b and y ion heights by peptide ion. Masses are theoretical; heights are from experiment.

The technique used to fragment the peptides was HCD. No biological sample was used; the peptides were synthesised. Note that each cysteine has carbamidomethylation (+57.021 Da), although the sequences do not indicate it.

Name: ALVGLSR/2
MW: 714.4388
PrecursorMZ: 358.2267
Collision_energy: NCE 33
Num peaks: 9
175.119 31 y1
185.128 33 b2
262.151 7 y2
266.166 1 y5++
375.235 7 y3
432.257 96 y4
454.302 1 b5
531.325 100 y5
644.409 3 y6

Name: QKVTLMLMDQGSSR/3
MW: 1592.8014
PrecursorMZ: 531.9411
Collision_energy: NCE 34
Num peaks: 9
175.119 28 y1
257.161 1 b2
262.151 4 y2
267.635 2 y5++
349.183 7 y3
406.204 37 y4
447.211 2 y8++
534.263 36 y5
701.401 100 b6

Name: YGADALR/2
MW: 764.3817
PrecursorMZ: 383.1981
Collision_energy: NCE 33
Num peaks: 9
175.119 30 y1
221.092 19 b2
288.203 6 y2
292.129 1 b3
359.240 52 y3
407.156 1 b4
474.267 18 y4
545.304 24 y5
602.326 100 y6

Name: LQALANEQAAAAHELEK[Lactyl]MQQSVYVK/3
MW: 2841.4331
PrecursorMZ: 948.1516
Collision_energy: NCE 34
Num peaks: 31
147.113 17 y1
242.150 100 b2
246.181 13 y2
298.176 4 y5++
313.187 87 b3
409.245 36 y3
426.271 5 b4
508.313 7 y4
595.345 13 y5
723.404 5 y6
845.927 7 y13++
851.462 10 y7
881.446 4 y14++
916.964 4 y15++
952.483 5 y16++
982.503 15 y8
988.001 9 y17++
1052.031 5 y18++
1116.552 5 y19++
1124.555 4 b20++
1173.573 14 y20++
1182.619 10 y9
1209.092 17 y21++
1265.634 9 y22++
1301.152 14 y23++
1311.661 9 y10
1424.745 13 y11
1553.788 11 y12
1690.847 11 y13
1761.884 10 y14
1832.921 6 y15

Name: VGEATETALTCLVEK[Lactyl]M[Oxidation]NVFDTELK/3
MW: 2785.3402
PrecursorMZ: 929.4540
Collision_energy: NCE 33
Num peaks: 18
147.113 46 y1
157.097 47 b2
260.197 26 y2
286.140 21 b3
357.177 17 b4
389.239 12 y3
490.287 21 y4
605.314 23 y5
752.383 61 y6
759.352 20 b8
851.451 15 y7
872.436 13 b9
957.963 100 y15++
965.494 38 y8
968.456 23 b17++
1112.529 26 y9
1312.645 26 y10
1441.688 31 y11

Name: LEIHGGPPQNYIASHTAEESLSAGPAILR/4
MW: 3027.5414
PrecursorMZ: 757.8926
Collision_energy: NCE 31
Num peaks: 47
175.119 66 y1
243.134 19 b2
285.192 34 y5++
288.203 18 y2
304.164 2 b6++
313.703 17 y6++
352.690 2 b7++
356.218 7 b3
392.737 5 y8++
401.287 8 y3
449.279 2 y9++
465.246 20 b9++
472.324 10 y4
493.277 15 b4
522.267 24 b10++
550.298 43 b5
569.377 48 y5
596.301 3 b17+++
603.799 13 b11++
607.320 15 b6
626.398 100 y6
657.357 5 y13++
660.341 10 b12++
695.859 23 b13++
697.436 27 y7
707.880 4 y14++
711.340 9 b20+++
743.382 2 y21+++
784.468 45 y8
858.429 6 b16++
893.947 3 b17++
897.552 3 y9
911.987 9 y18++
914.456 9 b27+++
958.469 14 b18++
972.493 39 y28+++
984.584 1 y10
993.518 1 y19++
1022.990 4 b19++
1043.527 19 b10
1050.540 16 y20++
1066.506 35 b20++
1113.626 13 y11
1206.590 5 b11
1242.669 2 y12
1313.706 1 y13
1314.638 1 b26++

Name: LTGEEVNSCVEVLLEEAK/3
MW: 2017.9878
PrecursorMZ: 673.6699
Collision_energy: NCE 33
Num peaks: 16
147.113 34 y1
215.139 57 b2
218.150 43 y2
347.193 19 y3
401.203 37 b4
476.235 56 y4
530.246 12 b5
589.319 100 y5
629.314 24 b6
702.403 96 y6
743.357 21 b7
801.472 78 y7
930.514 78 y8
990.420 14 b9
1029.583 28 y9
1218.531 18 b11